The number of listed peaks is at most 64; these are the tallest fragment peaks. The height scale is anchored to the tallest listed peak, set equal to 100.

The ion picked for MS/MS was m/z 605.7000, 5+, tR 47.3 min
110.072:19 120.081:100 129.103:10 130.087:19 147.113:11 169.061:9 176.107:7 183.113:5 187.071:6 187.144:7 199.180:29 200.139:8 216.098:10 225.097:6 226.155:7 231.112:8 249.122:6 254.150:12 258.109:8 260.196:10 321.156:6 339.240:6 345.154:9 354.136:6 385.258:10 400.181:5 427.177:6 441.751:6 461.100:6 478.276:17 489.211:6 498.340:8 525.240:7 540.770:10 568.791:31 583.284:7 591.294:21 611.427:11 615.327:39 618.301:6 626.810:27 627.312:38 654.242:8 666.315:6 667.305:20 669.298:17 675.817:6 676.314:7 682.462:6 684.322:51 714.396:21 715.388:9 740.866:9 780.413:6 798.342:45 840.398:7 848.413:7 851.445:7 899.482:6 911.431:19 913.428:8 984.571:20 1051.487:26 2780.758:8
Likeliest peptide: MASHEIEIGTIFTNIN(+0.98)ATDNHVHSMLK 85%
Chemical formula: C130H206N36O43S2 | Error: +5.1 ppm | Share of listed intensity explained: 65% | Protein match: Scavenger receptor class A member 3 (SCARA3, Q6AZY7) | Position in protein: 350-376 | Stretches of unproven order: M1-H4, E5-I6, G9-F12, T13-N14, D19-N20, S24-M25
Assignments: 147.113 is y_1; 260.196 is y_2; 478.276 is y_4; 615.327 is y_5; 714.396 is y_6; 851.445 is y_7; 540.770 is y_9^2+; 591.294 is y_10^2+; 626.810 is y_11^2+; 684.322 is y_12^2+; 740.866 is y_13^2+; 848.413 is y_15^2+; 427.177 is b_4; 669.298 is b_6; 798.342 is b_7; 911.431 is b_8; 129.103 is y_1-H2O; 130.087 is y_1-NH3; 618.301 is y_11-NH3^2+; 675.817 is y_12-NH3^2+; 1051.487 is b_10-H2O; 913.428 is b_17-H2O^2+; 187.071 is internal N(+0.98)A; 216.098 is internal TN; 225.097 is internal SH; 231.112 is internal FT-H2O; 249.122 is internal FT; 110.072 is immonium H; 120.081 is immonium F; 627.312 is y_11^2+ isotope; 676.314 is y_12-NH3^2+ isotope

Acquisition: The specimen is from Homo sapiens. Peptides were generated by digestion with trypsin. The method of fragmentation was HCD.